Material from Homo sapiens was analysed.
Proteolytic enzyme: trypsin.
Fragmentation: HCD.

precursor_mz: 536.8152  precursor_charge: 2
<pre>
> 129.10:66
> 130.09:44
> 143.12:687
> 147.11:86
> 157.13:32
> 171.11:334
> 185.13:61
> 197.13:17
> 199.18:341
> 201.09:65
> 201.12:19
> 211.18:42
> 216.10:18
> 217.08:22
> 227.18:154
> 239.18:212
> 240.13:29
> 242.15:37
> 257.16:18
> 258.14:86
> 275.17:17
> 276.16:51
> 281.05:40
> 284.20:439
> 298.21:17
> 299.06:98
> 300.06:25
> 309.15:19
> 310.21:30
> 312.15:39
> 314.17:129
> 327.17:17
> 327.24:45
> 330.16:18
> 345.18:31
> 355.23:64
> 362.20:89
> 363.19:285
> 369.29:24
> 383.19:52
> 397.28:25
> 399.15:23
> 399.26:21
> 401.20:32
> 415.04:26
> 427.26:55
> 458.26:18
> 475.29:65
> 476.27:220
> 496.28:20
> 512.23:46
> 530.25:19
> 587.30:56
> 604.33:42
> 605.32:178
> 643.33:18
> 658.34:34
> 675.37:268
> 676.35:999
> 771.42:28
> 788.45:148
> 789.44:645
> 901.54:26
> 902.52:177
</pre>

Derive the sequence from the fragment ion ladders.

The neutral mass of the precursor (m/z 536.8152, 2+) is 1071.616 Da.

y series (read from the C-terminus; start 19.018, water plus a proton):
y1 147.11: +128.09 = K
y2 276.16: +129.05 = possibly E
y3 363.19: +87.03 = S
y4 476.27: +113.08 = L/I
y5 605.32: +129.05 = E
y6 676.35: +71.03 = A
y7 789.44: +113.09 = L/I
y8 902.52: +113.08 = L/I
MH+ - last y ion: 170.10 = possibly A + V, or G + L/I

The b ladder begins at 1.007 (a proton) and is read from the N-terminus:
b2 171.11: +170.10 = possibly A + V, or G + L/I
b3 284.20: +113.09 = L/I
b4 397.28: +113.08 = L/I

What the steps support is <gap 170.10>LLAELS<gap 129.05>K; they leave the rest open. Each L may be isoleucine.

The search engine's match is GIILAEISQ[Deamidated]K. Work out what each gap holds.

Gap 170.10 -> GI (170.106)
Gap 129.05 -> Q[Deamidated] (129.043)
The peptide's calculated mass is 1071.618 Da.

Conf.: 99%
Fragment ions: y1 (147.11), y2 (276.16), y3 (363.19), y4 (476.27), y5 (605.32), y6 (676.35), y7 (789.44), y8 (902.52), b2 (171.11), b3 (284.20), b4 (397.28), y1-H2O (129.10), y1-NH3 (130.09), y2-H2O (258.14), y3-H2O (345.18), y4-H2O (458.26), y5-H2O (587.30), y6-H2O (658.34), y6-NH3++ (330.16), y7-H2O (771.42), a2 (143.12), a4 (369.29), internal LA-CO (157.13), internal LA (185.13), internal II-CO (199.18), internal AE (201.09), internal IS (201.12), internal SQ[Deamidated] (217.08), internal II (227.18), internal ILA (298.21), internal LAE (314.17), internal AEIS (401.20), internal ILAE (427.26)